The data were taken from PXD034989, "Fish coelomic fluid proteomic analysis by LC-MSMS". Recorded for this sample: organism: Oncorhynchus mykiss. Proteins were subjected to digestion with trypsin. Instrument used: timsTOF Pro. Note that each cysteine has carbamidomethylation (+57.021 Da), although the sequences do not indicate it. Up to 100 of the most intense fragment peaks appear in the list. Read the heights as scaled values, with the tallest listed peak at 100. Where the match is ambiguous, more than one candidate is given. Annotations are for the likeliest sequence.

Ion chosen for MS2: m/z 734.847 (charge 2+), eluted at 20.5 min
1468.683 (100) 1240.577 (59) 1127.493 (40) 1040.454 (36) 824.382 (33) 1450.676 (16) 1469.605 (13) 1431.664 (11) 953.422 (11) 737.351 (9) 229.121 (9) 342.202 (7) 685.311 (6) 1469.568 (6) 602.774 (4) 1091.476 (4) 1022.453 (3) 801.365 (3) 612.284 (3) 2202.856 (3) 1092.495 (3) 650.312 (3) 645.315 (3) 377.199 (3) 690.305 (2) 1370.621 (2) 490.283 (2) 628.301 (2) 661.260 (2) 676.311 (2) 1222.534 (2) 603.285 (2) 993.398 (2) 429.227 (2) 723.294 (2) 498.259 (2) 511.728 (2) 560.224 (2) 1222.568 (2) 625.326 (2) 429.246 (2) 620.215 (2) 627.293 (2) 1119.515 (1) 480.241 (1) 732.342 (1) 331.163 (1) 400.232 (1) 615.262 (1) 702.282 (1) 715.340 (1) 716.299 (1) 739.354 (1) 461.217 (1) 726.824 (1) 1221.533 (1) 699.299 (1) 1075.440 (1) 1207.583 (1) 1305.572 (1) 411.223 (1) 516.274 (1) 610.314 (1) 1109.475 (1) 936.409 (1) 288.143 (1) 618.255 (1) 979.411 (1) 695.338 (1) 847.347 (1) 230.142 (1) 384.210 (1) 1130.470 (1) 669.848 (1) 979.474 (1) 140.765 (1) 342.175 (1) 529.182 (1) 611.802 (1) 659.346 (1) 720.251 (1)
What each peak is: 377.20 [y_3 +ETK] | 490.28 [y_4 +L] | 650.31 [y_5 +C] | 737.35 [y_6 +S] | 824.38 [y_7 +S] | 953.42 [y_8 +E] | 1040.45 [y_9 +S] | 1127.49 [y_10 +S] | 1240.58 [y_11 +L] | 685.31 [y_12 2+ +E] | 229.12 [b_2 +VE] | 342.20 [b_3 +L] | 429.23 [b_4 +S] | 516.27 [b_5 +S] | 645.32 [b_6 +E] | 732.34 [b_7 +S] | 979.41 [b_9 +SC] | 1092.50 [b_10 +L] | 1221.53 [b_11 +E] | 936.41 [y_8-NH3] | 1022.45 [y_9-H2O] | 511.73 [y_9-H2O 2+] | 1109.48 [y_10-H2O] | 1222.57 [y_11-H2O] | 612.28 [y_11-NH3 2+] | 676.31 [y_12-H2O 2+] | 411.22 [b_4-H2O] | 498.26 [b_5-H2O] | 627.29 [b_6-H2O] | 801.37 [b_8-H2O] | 1468.68 [prec]
Candidate sequences:
- VELSSESSCLETK: near certain
Molecular formula: C59H101N15O26S
Calculated mass: 1467.6763 Da
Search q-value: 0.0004
Observed mass: 1467.679 Da